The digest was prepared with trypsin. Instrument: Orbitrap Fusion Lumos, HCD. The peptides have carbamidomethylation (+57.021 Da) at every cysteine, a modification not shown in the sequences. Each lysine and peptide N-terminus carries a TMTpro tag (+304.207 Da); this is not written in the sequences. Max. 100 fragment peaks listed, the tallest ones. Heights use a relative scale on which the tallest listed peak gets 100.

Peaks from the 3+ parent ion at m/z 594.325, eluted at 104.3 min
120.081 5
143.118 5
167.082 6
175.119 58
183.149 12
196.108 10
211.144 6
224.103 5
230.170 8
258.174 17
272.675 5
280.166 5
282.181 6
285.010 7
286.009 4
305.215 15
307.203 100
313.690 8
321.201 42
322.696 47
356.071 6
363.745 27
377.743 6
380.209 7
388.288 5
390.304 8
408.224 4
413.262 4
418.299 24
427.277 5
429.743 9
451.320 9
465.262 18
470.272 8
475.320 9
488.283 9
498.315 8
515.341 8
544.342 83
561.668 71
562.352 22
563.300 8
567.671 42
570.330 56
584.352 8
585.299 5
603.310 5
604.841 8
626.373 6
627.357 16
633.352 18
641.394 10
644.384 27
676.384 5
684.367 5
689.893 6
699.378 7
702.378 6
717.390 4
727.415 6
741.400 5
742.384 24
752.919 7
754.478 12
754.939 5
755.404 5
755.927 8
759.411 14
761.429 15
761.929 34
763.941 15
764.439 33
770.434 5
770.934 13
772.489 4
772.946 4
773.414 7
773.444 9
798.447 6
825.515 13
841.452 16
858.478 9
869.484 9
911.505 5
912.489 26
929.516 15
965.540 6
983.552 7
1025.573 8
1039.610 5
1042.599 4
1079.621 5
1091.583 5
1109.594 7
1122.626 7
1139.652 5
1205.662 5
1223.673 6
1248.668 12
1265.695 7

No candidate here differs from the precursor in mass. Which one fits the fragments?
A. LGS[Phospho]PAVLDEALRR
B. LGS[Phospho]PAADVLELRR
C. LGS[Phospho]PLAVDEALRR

Best fit: C

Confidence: 0.99
Peak identities: y1 175.119 | y4 515.341 | y4++ 258.174 | y5 644.384 | y5++ 322.696 | y6 759.411 | y6++ 380.209 | y7 858.478 | y7++ 429.743 | y8 929.516 | y8++ 465.262 | y9 1042.599 | y10 1139.652 | y10++ 570.330 | b1 418.299 | b2 475.320 | y3-NH3 427.277 | y4-NH3 498.315 | y5-H2O 626.373 | y5-NH3 627.357 | y5-H2O++ 313.690 | y6-H2O 741.400 | y6-NH3 742.384 | y7-NH3 841.452 | y8-H2O 911.505 | y8-NH3 912.489 | y9-NH3 1025.573 | y10-NH3 1122.626 | y11-H3PO4++ 604.841 | y12-H3PO4 1265.695 | y12-H3PO4++ 633.352 | b3-H3PO4 544.342 | b4-H3PO4 641.394 | b5-H3PO4 754.478 | b6-H3PO4 825.515 | b8-H3PO4 1039.610 | b12-H3PO4++ 754.939 | a1 390.304 | precursor-H3PO4+++ 561.668 | int PL-CO 183.149 | int PL 211.144 | int PLA 282.181 | int EALR 470.272 | cleaved tag 305.215